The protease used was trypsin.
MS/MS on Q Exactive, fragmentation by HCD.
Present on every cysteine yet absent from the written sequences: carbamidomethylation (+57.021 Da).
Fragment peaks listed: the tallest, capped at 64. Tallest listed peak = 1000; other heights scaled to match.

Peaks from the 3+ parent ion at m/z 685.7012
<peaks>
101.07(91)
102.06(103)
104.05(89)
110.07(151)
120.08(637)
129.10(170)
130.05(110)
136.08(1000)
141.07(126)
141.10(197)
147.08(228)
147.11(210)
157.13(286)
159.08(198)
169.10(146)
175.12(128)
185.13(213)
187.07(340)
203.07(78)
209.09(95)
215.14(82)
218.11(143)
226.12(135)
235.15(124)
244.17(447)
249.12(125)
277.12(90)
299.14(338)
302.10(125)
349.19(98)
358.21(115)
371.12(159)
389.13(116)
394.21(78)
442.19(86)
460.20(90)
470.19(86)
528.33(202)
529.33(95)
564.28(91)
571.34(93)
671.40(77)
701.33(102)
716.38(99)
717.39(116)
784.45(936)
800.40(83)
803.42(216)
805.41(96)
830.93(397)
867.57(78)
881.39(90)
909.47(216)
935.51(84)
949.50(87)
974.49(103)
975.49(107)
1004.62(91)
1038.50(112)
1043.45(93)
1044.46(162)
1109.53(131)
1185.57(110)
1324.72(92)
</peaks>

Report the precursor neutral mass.
Result 2054.082 Da; calc: (m/z − 1.00728) × 3.

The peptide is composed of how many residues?
A total of 19 residues.

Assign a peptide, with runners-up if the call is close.
GEDSVPETVHHVVVIVNPK (confidence 0.99)

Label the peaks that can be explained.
{"102.06": "imm. E", "110.07": "imm. H", "129.10": "y1-H2O", "147.11": "y1", "159.08": "a2", "187.07": "b2", "244.17": "y2", "302.10": "b3", "358.21": "y3", "371.12": "b4-H2O", "389.13": "b4", "470.19": "b5-H2O", "564.28": "int PETVH", "571.34": "y10 2+", "671.40": "y12 2+", "701.33": "int PETVHH", "784.45": "y14 2+", "867.57": "y8", "1004.62": "y9"}

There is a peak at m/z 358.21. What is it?
m/z 358.21 is assigned as y3, that is, the last 3 residues (NPK), charge 1+.